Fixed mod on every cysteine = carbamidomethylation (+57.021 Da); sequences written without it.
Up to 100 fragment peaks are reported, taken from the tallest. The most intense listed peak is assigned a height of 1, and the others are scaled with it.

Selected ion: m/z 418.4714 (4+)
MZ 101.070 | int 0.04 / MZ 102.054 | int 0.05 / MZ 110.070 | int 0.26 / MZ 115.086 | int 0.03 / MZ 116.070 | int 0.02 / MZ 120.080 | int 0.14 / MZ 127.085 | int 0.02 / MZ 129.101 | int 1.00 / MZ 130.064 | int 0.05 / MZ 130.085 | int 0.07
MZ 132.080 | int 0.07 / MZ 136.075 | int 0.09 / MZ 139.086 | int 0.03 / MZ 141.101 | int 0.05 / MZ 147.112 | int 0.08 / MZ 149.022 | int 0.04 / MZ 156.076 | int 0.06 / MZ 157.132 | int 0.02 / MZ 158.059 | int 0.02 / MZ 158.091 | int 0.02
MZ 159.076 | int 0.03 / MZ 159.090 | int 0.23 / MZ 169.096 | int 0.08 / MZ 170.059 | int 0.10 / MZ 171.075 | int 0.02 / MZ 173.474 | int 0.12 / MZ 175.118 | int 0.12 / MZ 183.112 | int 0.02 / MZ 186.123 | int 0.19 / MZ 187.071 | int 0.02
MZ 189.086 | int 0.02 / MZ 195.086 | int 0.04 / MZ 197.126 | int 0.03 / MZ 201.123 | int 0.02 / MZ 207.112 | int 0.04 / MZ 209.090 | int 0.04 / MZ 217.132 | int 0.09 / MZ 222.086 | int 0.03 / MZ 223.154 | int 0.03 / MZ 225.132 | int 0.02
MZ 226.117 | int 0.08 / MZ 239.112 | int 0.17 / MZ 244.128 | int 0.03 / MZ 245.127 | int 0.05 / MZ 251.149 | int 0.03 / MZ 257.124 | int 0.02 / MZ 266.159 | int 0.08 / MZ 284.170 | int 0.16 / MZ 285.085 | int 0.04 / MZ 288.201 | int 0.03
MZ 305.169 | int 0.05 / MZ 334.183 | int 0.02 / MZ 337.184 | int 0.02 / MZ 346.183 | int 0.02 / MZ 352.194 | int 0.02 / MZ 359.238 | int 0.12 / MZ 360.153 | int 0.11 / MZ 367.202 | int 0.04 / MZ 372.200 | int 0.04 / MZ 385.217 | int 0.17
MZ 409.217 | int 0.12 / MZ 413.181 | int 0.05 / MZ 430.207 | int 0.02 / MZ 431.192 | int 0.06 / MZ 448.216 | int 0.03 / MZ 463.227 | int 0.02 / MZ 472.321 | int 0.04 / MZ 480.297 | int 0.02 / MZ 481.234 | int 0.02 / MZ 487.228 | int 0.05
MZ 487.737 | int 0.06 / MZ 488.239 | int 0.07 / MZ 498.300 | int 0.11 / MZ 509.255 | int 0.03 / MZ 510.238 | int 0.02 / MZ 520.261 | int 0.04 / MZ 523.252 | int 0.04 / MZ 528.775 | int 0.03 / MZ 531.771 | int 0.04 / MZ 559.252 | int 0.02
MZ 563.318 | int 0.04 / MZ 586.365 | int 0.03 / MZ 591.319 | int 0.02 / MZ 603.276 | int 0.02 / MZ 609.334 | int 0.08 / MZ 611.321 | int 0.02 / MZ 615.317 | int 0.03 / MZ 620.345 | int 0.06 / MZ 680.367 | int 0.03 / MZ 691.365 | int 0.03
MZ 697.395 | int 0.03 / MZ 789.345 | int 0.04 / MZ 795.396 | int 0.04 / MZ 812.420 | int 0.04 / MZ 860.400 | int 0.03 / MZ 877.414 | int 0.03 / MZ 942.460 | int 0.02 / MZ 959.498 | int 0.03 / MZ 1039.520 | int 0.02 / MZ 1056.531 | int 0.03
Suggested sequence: GKWDKPFDAQLTHK
Confidence in the match: confident, 99%
Other contenders: n/a
Mods: none
Precursor error: -0.7 ppm
Bonds covered: 11 of 13
Source protein: Serpin domain-containing protein (H4Q32_014542, A0ABQ8LPJ8)
Taxon: Labeo rohita
Neutral mass: 1669.856 Da
Fragment ions: y1 at 147.11; y2 at 284.17; y3 at 385.22; y4 at 498.30; y6 at 697.40; y7 at 812.42; y9^2 at 528.78; b2 at 186.12; b3 at 372.20; b4 at 487.23; b5 at 615.32; b8^2 at 487.74; b9^2 at 523.25; y1-H2O at 129.10; y1-NH3 at 130.09; y2-H2O at 266.16; y3-H2O at 367.20; y5-NH3 at 609.33; y5-NH3^2 at 305.17; y6-NH3 at 680.37; y7-NH3 at 795.40; y8-NH3 at 942.46; y9-NH3 at 1039.52; y9-NH3^2 at 520.26; b2-NH3 at 169.10; int. LTH-H2O at 334.18; int. LTH at 352.19; int. PFD at 360.15; int. KWD at 430.21; int. PFDA at 431.19; immonium Q at 101.07; immonium H at 110.07; immonium F at 120.08; immonium W at 159.09; b8^2 isotope at 488.24

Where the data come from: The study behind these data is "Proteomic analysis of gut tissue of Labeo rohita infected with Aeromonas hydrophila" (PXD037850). Sample source (organism): Labeo rohita. Sample conditions: material: intestine tissue; treatment: vehicle (PBS injection); time: 48 hours post infection. Proteins were subjected to digestion with trypsin. The instrument in this experiment was Orbitrap Fusion; ions were fragmented by HCD.